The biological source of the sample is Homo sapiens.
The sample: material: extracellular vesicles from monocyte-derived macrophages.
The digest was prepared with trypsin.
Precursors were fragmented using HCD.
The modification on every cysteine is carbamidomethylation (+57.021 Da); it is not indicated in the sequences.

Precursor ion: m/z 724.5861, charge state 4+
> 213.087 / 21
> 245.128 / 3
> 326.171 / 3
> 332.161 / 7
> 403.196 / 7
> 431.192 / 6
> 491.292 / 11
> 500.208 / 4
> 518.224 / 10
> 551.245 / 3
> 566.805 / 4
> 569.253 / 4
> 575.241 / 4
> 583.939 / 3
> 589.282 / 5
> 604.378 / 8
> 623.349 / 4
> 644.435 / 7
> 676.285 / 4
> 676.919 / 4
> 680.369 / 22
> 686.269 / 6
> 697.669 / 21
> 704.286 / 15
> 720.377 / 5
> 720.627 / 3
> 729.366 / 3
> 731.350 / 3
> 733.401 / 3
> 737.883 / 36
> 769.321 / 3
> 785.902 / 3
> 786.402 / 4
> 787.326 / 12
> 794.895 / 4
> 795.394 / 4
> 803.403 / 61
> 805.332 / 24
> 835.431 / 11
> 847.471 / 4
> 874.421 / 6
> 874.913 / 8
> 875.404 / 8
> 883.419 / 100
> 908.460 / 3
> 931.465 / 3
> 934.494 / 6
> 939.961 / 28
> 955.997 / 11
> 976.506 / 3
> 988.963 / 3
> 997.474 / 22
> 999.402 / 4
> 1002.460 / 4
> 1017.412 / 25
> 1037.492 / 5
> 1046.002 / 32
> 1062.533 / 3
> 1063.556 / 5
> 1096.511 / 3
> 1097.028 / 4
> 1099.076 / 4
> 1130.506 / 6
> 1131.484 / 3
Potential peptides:
1. SPFADGETPDICMDNIRENEISTKR, 0.98
Modifications: only the fixed ones; Chemical formula: C119H191N35O45S2; Precursor mass error: -0.8 ppm; Intensity explained: 83%; Bond coverage: 18 of 24; From protein: Protein EVI2B (EVI2B, P34910); Species: Homo sapiens; Order not fixed by the main ion series: S1-F3, N19-E20, S22-R25
Assigned peaks: 883.419 -> y14^2; 803.403 -> y13^2; 737.883 -> y12^2; 1046.002 -> y17^2; 939.961 -> y15^2; 1017.412 -> b10; 805.332 -> b8; 997.474 -> y16^2; 680.369 -> y11^2; 213.087 -> int(PD); 697.669 -> y17^3; 704.286 -> b7; 787.326 -> b8-H2O; 491.292 -> y4; 518.224 -> b5; 874.913 -> y14-NH3^2; 604.378 -> y5; 332.161 -> b3; 403.196 -> b4; 431.192 -> int(PFAD); 1130.506 -> b11; 874.421 -> y14-H2O^2; 686.269 -> b7-H2O; 1037.492 -> y17-NH3^2; 589.282 -> y14^3; 795.394 -> y13-NH3^2 iso1; 999.402 -> b10-H2O; 566.805 -> y9^2; 847.471 -> y7; 794.895 -> y13-NH3^2; 500.208 -> b5-H2O; 623.349 -> y10^2; 575.241 -> b6; 988.963 -> y16-NH3^2; 326.171 -> y8^3; 729.366 -> y12-NH3^2; 731.350 -> y18^3; 245.128 -> int(PF); 976.506 -> y8